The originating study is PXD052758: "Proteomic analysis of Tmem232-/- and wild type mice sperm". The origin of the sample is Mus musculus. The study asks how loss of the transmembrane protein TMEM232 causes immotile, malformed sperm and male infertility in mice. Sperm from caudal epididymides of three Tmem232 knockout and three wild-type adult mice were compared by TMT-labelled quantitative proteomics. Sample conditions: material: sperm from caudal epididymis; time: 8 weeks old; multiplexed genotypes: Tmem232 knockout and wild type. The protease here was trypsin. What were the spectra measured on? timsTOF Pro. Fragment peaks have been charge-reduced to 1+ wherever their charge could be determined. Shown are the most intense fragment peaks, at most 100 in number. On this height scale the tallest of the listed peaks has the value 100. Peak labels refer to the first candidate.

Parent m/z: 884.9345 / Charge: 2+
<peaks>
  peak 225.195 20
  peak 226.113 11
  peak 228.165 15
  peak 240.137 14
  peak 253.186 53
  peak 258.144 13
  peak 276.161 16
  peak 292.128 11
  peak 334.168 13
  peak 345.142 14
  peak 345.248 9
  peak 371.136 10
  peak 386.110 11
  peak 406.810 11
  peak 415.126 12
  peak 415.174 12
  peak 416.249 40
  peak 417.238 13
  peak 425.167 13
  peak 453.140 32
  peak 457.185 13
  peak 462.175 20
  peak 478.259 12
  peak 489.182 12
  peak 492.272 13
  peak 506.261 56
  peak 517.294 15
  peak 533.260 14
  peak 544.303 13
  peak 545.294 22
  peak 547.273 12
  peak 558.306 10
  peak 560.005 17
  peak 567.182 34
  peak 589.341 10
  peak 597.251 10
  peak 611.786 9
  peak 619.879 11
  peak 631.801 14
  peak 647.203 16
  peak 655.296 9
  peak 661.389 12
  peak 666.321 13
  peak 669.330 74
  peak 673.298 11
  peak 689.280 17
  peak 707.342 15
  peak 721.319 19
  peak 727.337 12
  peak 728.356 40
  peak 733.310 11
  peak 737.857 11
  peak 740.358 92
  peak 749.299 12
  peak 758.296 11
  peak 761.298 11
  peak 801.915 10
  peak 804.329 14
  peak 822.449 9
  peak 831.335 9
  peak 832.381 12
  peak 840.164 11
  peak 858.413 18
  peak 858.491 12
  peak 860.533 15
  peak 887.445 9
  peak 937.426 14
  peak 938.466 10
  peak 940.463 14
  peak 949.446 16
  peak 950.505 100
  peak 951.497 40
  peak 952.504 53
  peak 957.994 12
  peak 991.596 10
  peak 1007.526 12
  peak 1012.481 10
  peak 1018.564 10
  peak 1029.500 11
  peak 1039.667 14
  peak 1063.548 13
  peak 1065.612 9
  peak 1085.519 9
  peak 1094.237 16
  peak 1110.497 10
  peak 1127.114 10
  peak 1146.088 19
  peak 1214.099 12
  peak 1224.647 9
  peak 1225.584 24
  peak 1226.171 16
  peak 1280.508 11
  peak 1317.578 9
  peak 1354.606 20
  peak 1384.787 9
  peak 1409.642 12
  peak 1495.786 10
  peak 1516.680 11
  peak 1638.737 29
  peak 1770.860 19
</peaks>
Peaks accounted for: 950.505 (y8) | 740.358 (y6) | 669.330 (y5) | 506.261 (y4) | 253.186 (b2) | 416.249 (b3) | 567.182 (int. YEC(+57.02)N) | 453.140 (int. YEC(+57.02)) | 545.294 (b4) | 225.195 (a2) | 276.161 (y2) | 258.144 (y2-H2O) | 1516.680 (y12) | 1029.500 (b8) | 1012.481 (b8-NH3)
Candidate peptides:
1. (+26.02)-LLYEC(+57.02)NPIAYVMEK (confidence 90%)
PTMs: an acetaldehyde adduct on the N-terminus and carbamidomethylation on C5; Monoisotopic mass: 1767.8576 Da; Share of listed intensity explained: 33%; Cleavages seen: 8 of 13; Observed mass: 1767.854 Da; Order taken from the database: L1-L2, C5-N6, P7-I8, V11-M12, E13-K14